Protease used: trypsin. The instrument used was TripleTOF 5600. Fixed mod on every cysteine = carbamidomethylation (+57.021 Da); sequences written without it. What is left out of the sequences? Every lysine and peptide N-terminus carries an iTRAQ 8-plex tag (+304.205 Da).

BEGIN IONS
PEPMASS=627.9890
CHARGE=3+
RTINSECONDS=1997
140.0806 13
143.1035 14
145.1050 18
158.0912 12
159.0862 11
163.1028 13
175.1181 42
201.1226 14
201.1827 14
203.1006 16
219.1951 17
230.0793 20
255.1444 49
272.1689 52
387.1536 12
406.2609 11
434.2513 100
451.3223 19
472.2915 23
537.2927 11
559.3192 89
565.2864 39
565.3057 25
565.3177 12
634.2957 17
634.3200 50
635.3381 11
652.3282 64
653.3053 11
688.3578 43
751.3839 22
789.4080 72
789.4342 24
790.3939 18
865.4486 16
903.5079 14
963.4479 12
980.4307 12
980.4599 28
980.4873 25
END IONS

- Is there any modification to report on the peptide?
  No, there is none to report.

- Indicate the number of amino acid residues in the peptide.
  The peptide has 14 residues.

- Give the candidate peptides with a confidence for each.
  EMSVNDLTESSIPR
How sure: 0.99

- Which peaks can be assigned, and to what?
  158.0912 y1-17 | 175.1181 y1 | 201.1226 SI internal | 255.1444 y2-17 | 272.1689 y2 | 406.2609 a1 | 434.2513 b1 | 472.2915 y4 | 537.2927 a2 | 559.3192 y5 | 565.2864 b2 | 634.3200 b3-18 | 652.3282 b3 | 688.3578 y6 | 751.3839 b4 | 789.4080 y7 | 865.4486 b5 | 963.4479 b6-17 | 980.4599 b6

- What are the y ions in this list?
  y1, y2, y4, y5, y6 and y7.

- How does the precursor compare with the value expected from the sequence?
  Since the calculated m/z is 627.9892, the error works out to -0.3 ppm.

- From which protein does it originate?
  Motile sperm domain containing 2 (MOSPD2, A0ABI7VZE0), residues 74 to 87.